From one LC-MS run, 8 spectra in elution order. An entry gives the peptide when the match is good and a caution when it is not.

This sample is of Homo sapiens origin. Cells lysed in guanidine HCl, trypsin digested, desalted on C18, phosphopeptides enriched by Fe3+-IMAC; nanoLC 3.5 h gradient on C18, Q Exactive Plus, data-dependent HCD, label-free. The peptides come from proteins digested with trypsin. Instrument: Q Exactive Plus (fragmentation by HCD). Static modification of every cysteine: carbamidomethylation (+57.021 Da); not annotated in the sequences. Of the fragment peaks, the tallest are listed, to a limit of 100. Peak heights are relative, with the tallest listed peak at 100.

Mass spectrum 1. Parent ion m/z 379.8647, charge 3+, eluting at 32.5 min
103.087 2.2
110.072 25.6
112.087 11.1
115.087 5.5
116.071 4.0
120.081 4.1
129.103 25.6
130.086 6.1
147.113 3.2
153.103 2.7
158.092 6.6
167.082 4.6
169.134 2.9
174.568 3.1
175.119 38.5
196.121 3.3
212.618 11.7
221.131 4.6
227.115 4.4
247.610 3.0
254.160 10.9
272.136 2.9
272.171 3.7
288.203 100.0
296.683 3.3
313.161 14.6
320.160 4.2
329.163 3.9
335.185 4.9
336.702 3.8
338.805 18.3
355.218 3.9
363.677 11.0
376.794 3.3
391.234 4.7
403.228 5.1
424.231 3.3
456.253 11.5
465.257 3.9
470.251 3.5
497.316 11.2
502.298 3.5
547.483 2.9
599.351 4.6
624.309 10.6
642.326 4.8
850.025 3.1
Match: KSRS[+79.9663]PVDLR - 0.80; else KS[+79.9663]RSPVDLR - 0.20
Taxon: Homo sapiens
Marked peaks (best match): 288.203 [y2]; 175.119 [y1]; 456.253 [y8-H3PO4++]; 112.087 [R-NH3 immonium]; 158.092 [y1-NH3]; 403.228 [y3]; 599.351 [y5]; 221.131 [b4-H3PO4++]; 502.298 [y4]

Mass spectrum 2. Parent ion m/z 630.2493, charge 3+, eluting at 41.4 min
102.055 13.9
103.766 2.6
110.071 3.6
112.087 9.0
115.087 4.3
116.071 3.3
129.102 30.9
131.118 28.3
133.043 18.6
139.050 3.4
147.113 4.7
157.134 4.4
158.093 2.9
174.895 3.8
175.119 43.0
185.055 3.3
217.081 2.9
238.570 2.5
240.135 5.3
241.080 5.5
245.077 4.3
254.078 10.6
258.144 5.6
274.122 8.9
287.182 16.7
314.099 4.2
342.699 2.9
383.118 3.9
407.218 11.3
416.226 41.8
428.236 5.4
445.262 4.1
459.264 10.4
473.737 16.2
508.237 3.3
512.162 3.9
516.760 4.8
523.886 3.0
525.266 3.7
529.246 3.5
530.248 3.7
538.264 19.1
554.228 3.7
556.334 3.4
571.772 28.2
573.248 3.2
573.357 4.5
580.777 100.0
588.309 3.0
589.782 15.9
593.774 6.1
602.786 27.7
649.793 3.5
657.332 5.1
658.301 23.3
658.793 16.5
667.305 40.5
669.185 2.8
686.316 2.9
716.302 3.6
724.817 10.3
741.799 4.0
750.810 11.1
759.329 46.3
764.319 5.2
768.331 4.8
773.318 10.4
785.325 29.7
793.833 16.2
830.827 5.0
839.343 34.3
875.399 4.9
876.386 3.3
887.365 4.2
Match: ICS[+79.9663]DEEEDEEKGGRR - 0.99
Calculated mass: 1887.7306 Da; Share of listed intensity explained: 51%; Cleavages seen: 10 of 14; Taxon: Homo sapiens; Residues the ladder does not order: I1-C2, G12-R14
Marked peaks: 759.329 [y13-H3PO4++]; 175.119 [y1]; 416.226 [y7++]; 667.305 [y11++]; 839.343 [y14-H3PO4++]; 602.786 [y10++]; 658.301 [y11-H2O++]; 538.264 [y9++]; 133.043 [C(cam) immonium]; 287.182 [y5++]; 658.793 [y11-NH3++]; 473.737 [y8++]; 102.055 [E immonium]; 407.218 [y7-H2O++]; 724.817 [y12++]; 112.087 [R-NH3 immonium]; 274.122 [b2]; 593.774 [y10-H2O++]; 258.144 [int. EK]; 428.236 [y4-NH3]; 240.135 [int. EK-H2O]; 573.357 [y5]; 245.077 [int. DE]; 445.262 [y4]; 716.302 [y12-NH3++]; 556.334 [y5-NH3]; 158.093 [y1-NH3]; 217.081 [int. DE-CO]; 342.699 [y6-H2O++]

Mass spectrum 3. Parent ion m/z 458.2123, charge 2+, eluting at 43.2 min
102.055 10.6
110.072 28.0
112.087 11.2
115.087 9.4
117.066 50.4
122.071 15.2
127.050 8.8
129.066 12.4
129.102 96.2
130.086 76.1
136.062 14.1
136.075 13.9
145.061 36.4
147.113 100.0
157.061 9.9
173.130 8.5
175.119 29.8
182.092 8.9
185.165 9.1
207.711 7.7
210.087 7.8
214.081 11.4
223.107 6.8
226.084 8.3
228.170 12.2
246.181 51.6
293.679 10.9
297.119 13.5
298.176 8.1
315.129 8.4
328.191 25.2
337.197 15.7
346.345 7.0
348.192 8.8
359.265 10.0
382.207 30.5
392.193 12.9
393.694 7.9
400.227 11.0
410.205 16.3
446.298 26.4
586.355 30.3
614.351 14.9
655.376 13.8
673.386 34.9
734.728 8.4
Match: GSSS[+79.9663]ASIVK - 0.95
Calculated mass: 914.4110 Da; Share of listed intensity explained: 59%; Cleavages seen: 5 of 8; Taxon: Homo sapiens; Residues the ladder does not order: G1-S2, S3-A5
Marked peaks: 147.113 [y1]; 129.102 [y1-H2O]; 130.086 [y1-NH3]; 246.181 [y2]; 117.066 [a2]; 145.061 [b2]; 673.386 [y7-H3PO4]; 586.355 [y6-H3PO4]; 446.298 [y4]; 337.197 [y7-H3PO4++]; 228.170 [y2-H2O]; 214.081 [b3-H2O]; 293.679 [y6-H3PO4++]; 359.265 [y3]; 127.050 [b2-H2O]

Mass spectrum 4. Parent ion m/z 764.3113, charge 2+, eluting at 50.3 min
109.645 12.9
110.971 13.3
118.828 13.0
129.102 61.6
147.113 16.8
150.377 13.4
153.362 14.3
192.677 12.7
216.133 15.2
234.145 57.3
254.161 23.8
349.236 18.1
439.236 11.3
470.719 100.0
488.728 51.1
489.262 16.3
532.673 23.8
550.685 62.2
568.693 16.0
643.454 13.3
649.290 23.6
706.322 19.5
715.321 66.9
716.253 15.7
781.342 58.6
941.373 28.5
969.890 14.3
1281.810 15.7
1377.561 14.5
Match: RPIS[+79.9663]DDDCPSASK - 0.90
Calculated mass: 1526.6072 Da; Share of listed intensity explained: 47%; Cleavages seen: 5 of 12; Taxon: Homo sapiens; Residues the ladder does not order: R1-P2, I3-D7, P9-A11
Marked peaks: 715.321 [precursor-H3PO4++]; 129.102 [y1-H2O]; 781.342 [b7-H3PO4]; 234.145 [y2]; 941.373 [b8-H3PO4]; 254.161 [b2]; 649.290 [y6]; 349.236 [b3-H2O]; 147.113 [y1]; 489.262 [y5]; 216.133 [y2-H2O]

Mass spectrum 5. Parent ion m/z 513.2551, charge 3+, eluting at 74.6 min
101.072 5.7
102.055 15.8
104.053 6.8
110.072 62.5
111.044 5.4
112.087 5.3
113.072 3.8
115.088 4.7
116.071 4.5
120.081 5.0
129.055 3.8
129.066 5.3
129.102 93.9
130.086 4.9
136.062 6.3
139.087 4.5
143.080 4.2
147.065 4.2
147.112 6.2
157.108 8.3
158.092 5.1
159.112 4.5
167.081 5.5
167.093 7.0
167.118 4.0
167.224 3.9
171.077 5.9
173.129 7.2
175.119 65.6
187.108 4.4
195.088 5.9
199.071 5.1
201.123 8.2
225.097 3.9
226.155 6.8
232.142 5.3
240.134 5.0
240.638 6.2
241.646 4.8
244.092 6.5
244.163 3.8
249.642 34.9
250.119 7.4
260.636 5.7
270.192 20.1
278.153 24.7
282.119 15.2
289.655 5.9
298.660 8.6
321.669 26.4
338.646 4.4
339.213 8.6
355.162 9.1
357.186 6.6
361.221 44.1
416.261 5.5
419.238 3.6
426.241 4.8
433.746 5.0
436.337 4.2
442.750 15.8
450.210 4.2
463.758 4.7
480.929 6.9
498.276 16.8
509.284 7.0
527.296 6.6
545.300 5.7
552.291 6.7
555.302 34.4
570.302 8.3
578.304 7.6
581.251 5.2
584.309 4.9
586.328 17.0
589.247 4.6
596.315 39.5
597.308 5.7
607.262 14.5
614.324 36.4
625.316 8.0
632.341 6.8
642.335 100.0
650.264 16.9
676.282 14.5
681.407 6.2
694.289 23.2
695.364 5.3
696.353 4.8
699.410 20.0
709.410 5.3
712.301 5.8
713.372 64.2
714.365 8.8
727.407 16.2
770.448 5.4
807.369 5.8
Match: RLS[+79.9663]STSLASGHSVR - 0.65; else RLSS[+79.9663]TSLASGHSVR - 0.20; else RLSSTS[+79.9663]LASGHSVR - 0.05
Taxon: Homo sapiens
Marked peaks (best match): 642.335 [y6]; 175.119 [y1]; 713.372 [y7]; 110.072 [H immonium]; 361.221 [y3]; 614.324 [b6-H3PO4]; 249.642 [y4++]; 555.302 [y5]; 321.669 [y6++]; 278.153 [y5++]; 694.289 [b6-H2O]; 270.192 [b2]; 498.276 [y4]; 727.407 [b7-H3PO4]; 282.119 [int. SGH]; 607.262 [b5-H2O]; 339.213 [b3-H3PO4]; 157.108 [y1-H2O]; 201.123 [int. SL]; 173.129 [int. SL-CO]; 167.093 [int. GH-CO]; 357.186 [y7++]; 527.296 [b5-H3PO4]; 240.638 [y4-H2O++]; 195.088 [int. GH]; 712.301 [b6]; 807.369 [b7-H2O]; 112.087 [R-NH3 immonium]; 695.364 [y7-H2O]; 158.092 [y1-NH3]; 426.241 [b4-H3PO4]; 159.112 [int. SV-CO]; 187.108 [int. SV]; 225.097 [int. HS]

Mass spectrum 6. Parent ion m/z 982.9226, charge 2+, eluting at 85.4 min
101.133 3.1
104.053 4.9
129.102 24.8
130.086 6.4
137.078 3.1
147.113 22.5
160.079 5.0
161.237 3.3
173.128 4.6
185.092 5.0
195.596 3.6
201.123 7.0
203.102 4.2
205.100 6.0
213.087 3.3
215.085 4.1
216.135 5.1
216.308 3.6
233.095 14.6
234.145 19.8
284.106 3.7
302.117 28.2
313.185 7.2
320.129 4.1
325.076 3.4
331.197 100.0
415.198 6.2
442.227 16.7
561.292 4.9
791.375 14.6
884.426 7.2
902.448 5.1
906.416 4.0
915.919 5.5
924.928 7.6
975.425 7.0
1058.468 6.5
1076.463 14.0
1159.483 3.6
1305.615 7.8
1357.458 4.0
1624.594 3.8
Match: MTSLETKTS[+79.9663]DTETEPSK - 0.90; else MTSLETKT[+79.9663]SDTETEPSK - 0.10
Calculated mass: 1963.8333 Da; Share of listed intensity explained: 81%; Cleavages seen: 8 of 16; Taxon: Homo sapiens; Residues the ladder does not order: M1-T2, L4-S9, T11-E12, T13-E14
Marked peaks (best match): 331.197 [y3]; 302.117 [b3-H2O]; 129.102 [y1-H2O]; 147.113 [y1]; 234.145 [y2]; 442.227 [y4-H2O]; 791.375 [y7]; 233.095 [b2]; 1076.463 [y10-H3PO4]; 1305.615 [y12-H3PO4]; 313.185 [y3-H2O]; 975.425 [y9-H3PO4]; 201.123 [int. SL]; 130.086 [y1-NH3]; 415.198 [b4-H2O]; 205.100 [a2]; 216.135 [y2-H2O]; 185.092 [int. PS]; 561.292 [y5]; 104.053 [M immonium]; 173.128 [int. SL-CO]; 320.129 [b3]; 215.085 [b2-H2O]; 906.416 [y8]

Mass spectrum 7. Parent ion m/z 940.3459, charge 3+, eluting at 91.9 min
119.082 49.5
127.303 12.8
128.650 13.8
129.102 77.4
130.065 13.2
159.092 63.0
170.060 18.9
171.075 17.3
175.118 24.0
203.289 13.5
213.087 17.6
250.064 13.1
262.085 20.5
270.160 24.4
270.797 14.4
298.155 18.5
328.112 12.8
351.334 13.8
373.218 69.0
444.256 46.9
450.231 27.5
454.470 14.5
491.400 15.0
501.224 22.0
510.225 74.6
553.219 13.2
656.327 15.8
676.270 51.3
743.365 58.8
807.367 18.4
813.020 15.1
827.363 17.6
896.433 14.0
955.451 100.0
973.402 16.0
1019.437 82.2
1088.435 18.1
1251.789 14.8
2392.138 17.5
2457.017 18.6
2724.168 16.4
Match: TCEERPAEDGS[+79.9663]DEEDPDSM[+15.9949]EAPTR - 0.90
Calculated mass: 2818.0219 Da; Share of listed intensity explained: 51%; Cleavages seen: 9 of 23; Taxon: Homo sapiens; Residues the ladder does not order: T1-C2, E3-R5, P6-E8, G10-D15, P16-D17, S18-E20, P22-T23
Marked peaks: 955.451 [y9-CH4SO]; 1019.437 [y9]; 510.225 [y9++]; 373.218 [y3]; 743.365 [y7-CH4SO]; 676.270 [b5]; 444.256 [y4]; 175.118 [y1]; 501.224 [y9-H2O++]; 262.085 [b2]; 807.367 [y7]; 1088.435 [b9]; 973.402 [b8]; 328.112 [int. DPD]

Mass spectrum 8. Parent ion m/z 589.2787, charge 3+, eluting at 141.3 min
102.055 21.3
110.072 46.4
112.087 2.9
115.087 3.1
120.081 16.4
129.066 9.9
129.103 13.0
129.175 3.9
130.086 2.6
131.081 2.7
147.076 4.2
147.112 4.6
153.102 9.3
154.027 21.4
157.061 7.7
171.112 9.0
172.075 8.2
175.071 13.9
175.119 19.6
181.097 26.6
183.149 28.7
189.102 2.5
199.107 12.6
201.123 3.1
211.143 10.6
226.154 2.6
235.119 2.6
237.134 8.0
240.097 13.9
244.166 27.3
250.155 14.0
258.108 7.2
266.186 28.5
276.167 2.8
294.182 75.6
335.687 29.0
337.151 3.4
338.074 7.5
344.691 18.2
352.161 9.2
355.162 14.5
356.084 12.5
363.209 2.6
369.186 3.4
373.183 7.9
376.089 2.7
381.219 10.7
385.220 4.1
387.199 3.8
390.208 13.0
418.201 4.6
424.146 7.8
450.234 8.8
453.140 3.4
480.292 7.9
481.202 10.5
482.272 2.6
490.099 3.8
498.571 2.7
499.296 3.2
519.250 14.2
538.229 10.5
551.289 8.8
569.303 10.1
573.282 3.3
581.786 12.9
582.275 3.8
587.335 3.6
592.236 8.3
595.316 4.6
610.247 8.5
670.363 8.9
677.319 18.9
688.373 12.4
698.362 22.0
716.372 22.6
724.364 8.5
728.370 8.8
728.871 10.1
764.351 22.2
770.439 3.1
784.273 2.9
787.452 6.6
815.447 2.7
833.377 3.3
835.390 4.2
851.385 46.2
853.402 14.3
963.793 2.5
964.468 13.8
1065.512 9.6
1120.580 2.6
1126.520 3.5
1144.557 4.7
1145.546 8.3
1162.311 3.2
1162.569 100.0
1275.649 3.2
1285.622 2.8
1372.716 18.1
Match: ETRIS[+79.9663]FVEEDVHPK - 0.95
Calculated mass: 1764.8084 Da; Share of listed intensity explained: 20%; Cleavages seen: 8 of 13; Taxon: Homo sapiens; Residues the ladder does not order: E1-R3, I4-V7
Marked peaks: 110.072 [H immonium]; 244.166 [y2]; 716.372 [b6-H3PO4]; 102.055 [a1]; 120.081 [F immonium]; 853.402 [y7]; 129.103 [y1-H2O]; 381.219 [y3]; 569.303 [b5-H3PO4]; 724.364 [y6]; 480.292 [y4]; 147.112 [y1]; 595.316 [y5]; 418.201 [y7-H2O++]; 835.390 [y7-H2O]; 387.199 [b3]; 369.186 [b3-H2O]; 112.087 [R-NH3 immonium]; 815.447 [b7-H3PO4]; 482.272 [b4-H2O]; 130.086 [y1-NH3]; 226.154 [y2-H2O]